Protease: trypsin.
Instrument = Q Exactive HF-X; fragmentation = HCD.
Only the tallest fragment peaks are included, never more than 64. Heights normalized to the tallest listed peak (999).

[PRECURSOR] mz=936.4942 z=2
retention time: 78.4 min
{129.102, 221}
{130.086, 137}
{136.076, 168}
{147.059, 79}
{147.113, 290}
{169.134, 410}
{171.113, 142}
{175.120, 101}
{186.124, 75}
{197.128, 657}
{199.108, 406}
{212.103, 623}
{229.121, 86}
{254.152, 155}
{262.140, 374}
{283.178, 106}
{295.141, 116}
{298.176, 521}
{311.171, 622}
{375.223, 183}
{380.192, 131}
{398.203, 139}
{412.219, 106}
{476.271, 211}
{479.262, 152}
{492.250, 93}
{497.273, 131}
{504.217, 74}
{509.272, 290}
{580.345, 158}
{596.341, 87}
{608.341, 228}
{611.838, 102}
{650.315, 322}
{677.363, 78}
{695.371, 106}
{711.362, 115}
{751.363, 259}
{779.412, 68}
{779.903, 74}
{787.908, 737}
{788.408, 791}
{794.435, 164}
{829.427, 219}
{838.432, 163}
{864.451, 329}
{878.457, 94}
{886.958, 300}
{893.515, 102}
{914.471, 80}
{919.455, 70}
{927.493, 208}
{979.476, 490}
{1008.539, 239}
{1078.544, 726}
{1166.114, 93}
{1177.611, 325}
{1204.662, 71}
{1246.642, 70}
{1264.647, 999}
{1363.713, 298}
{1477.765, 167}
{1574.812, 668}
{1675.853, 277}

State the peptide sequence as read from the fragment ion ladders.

The 2+ precursor ion, m/z 936.4942, has neutral mass 1870.974 Da.

y series (read from the C-terminus; start 19.018, water plus a proton):
y1 147.113: +128.095 = K
y2 262.140: +115.027 = D
y3 375.223: +113.083 = L/I
y4 476.271: +101.048 = T
y? 650.315: +174.044 = a gap of unknown composition
y? 751.363: +101.048 = T
y? 864.451: +113.088 = L/I
y? 979.476: +115.025 = D
y? 1078.544: +99.068 = V
y? 1177.611: +99.067 = V
y? 1264.647: +87.036 = S
y? 1363.713: +99.066 = V
y? 1477.765: +114.052 = N
y? 1574.812: +97.047 = P
y? 1675.853: +101.041 = T
Delta mass, final y ion to intact peptide (MH+): 196.13 = maybe P + V; order not shown

Take a proton (1.007) as the start and read the b series from the N-terminus:
b2 197.128: +196.121 = maybe P + V; order not shown
b3 298.176: +101.048 = T
b5 509.272: +211.096 = maybe N + P; order not shown
b6 608.341: +99.069 = V
b7 695.371: +87.030 = S
b8 794.435: +99.064 = V
b9 893.515: +99.080 = V
b10 1008.539: +115.024 = D

What the steps support is <196.121>TPNVSVVDLT<174.044>TLDK; they leave the rest open. L stands for leucine or isoleucine, which have the same mass.

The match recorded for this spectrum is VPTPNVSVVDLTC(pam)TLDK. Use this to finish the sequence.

196.121: VP, 196.121 by calculation
174.044: C(pam), 174.046 by calculation
Calculated mass 1870.971 Da; observed 1870.974 Da.

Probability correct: 90%
Fragment annotation: 1264.647 = y11 | 788.408 = y14^2 isotope | 787.908 = y14^2 | 1078.544 = y9 | 1574.812 = y14 | 197.128 = b2 | 212.103 = PN internal | 311.171 = PNV internal | 298.176 = b3 | 979.476 = y8 | 169.134 = a2 | 199.108 = PT internal | 262.140 = y2 | 864.451 = y7 | 1177.611 = y10 | 650.315 = y5 | 886.958 = y16^2 | 1363.713 = y12 | 147.113 = y1 | 509.272 = b5 | 1675.853 = y15 | 751.363 = y6 | 1008.539 = b10 | 608.341 = b6 | 129.102 = y1-18 | 829.427 = y15-18^2 | 476.271 = y4 | 927.493 = parent-18^2 | 375.223 = y3 | 1477.765 = y13 | 794.435 = b8 | 838.432 = y15^2 | 580.345 = a6 | 171.113 = PT-28 internal | 398.203 = PNVS internal | 130.086 = y1-17 | 497.273 = PNVSV internal | 412.219 = TPNV internal | 695.371 = b7 | 893.515 = b9 | 492.250 = b5-17 | 596.341 = PNVSVV internal | 677.363 = b7-18 | 1204.662 = b12-18 | 1246.642 = y11-18